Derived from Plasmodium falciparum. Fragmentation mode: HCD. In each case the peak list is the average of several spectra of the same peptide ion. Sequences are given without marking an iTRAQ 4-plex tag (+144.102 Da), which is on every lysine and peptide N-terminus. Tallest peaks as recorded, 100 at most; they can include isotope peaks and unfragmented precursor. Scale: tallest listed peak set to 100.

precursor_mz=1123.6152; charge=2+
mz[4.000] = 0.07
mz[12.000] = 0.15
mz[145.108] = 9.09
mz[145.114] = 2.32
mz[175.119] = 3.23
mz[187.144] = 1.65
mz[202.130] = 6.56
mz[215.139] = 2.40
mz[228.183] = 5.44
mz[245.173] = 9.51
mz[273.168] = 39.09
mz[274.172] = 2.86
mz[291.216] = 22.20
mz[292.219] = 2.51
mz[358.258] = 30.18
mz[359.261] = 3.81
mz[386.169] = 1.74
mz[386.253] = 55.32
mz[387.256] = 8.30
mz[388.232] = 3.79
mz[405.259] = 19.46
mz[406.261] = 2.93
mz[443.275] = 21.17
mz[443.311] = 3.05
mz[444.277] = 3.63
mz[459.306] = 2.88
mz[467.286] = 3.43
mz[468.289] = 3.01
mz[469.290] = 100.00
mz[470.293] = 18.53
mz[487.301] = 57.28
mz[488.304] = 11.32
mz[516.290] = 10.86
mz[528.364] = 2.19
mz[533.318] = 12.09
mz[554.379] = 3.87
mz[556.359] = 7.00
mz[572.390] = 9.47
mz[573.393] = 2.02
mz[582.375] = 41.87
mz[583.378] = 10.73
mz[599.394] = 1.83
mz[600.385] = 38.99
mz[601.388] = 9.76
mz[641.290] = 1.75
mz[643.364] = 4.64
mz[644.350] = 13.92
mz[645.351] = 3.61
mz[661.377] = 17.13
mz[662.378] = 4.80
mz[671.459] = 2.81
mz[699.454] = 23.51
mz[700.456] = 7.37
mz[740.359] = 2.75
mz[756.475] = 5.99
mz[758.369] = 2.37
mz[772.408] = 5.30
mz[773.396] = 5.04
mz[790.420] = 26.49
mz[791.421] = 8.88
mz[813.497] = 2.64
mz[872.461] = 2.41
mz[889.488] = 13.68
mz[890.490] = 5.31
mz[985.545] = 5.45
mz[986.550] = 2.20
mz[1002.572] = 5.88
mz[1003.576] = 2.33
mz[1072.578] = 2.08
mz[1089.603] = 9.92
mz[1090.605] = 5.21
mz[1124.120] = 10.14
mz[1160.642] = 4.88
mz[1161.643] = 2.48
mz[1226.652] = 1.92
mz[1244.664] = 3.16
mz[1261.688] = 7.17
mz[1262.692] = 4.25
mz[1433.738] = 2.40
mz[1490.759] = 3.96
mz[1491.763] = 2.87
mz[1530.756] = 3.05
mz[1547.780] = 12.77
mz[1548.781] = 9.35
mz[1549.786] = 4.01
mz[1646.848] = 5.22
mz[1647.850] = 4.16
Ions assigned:
| m/z | ion |
|---|---|
| 291.22 | y1 |
| 405.26 | y2 |
| 533.32 | y3 |
| 661.38 | y4 |
| 790.42 | y5 |
| 889.49 | y6 |
| 1002.57 | y7 |
| 1089.60 | y8 |
| 1160.64 | y9 |
| 1261.69 | y10 |
| 1433.74 | y12 |
| 1490.76 | y13 |
| 1547.78 | y14 |
| 1646.85 | y15 |
| 202.13 | b1 |
| 273.17 | b2 |
| 386.25 | b3 |
| 487.30 | b4 |
| 600.39 | b5 |
| 699.45 | b6 |
| 756.48 | b7 |
| 813.50 | b8 |
| 985.55 | b10 |
| 1244.66 | b13 |
| 388.23 | y2-NH3 |
| 516.29 | y3-NH3 |
| 643.36 | y4-H2O |
| 644.35 | y4-NH3 |
| 772.41 | y5-H2O |
| 773.40 | y5-NH3 |
| 872.46 | y6-NH3 |
| 1072.58 | y8-NH3 |
| 1530.76 | y14-NH3 |
| 469.29 | b4-H2O |
| 582.38 | b5-H2O |
| 1226.65 | b13-H2O |
| 245.17 | a2 |
| 358.26 | a3 |
| 459.31 | a4 |
| 572.39 | a5 |
| 671.46 | a6 |
| 187.14 | internal IT-CO |
| 215.14 | internal IT |
| 386.17 | internal EQQ |
| 145.11 | intact tag |
| 274.17 | b2 13C |
| 292.22 | y1 13C |
| 359.26 | a3 13C |
| 387.26 | b3 13C |
| 406.26 | y2 13C |
| 470.29 | b4-H2O 13C |
| 488.30 | b4 13C |
| 573.39 | a5 13C |
| 583.38 | b5-H2O 13C |
| 601.39 | b5 13C |
| 645.35 | y4-NH3 13C |
| 662.38 | y4 13C |
| 700.46 | b6 13C |
| 791.42 | y5 13C |
| 890.49 | y6 13C |
| 986.55 | b10 13C |
| 1003.58 | y7 13C |
| 1090.61 | y8 13C |
| 1161.64 | y9 13C |
| 1262.69 | y10 13C |
| 1491.76 | y13 13C |
| 1548.78 | y14 13C |
| 1549.79 | y14 13C2 |
| 1647.85 | y15 13C |
Match: GAITIVGGGDTASLVEQQNK [near certain]
Molecular formula: C90[13C]6H164N26[15N]2O33; Protein: Phosphoglycerate kinase (PGK, P27362); Residues: 365-384; Species: Plasmodium falciparum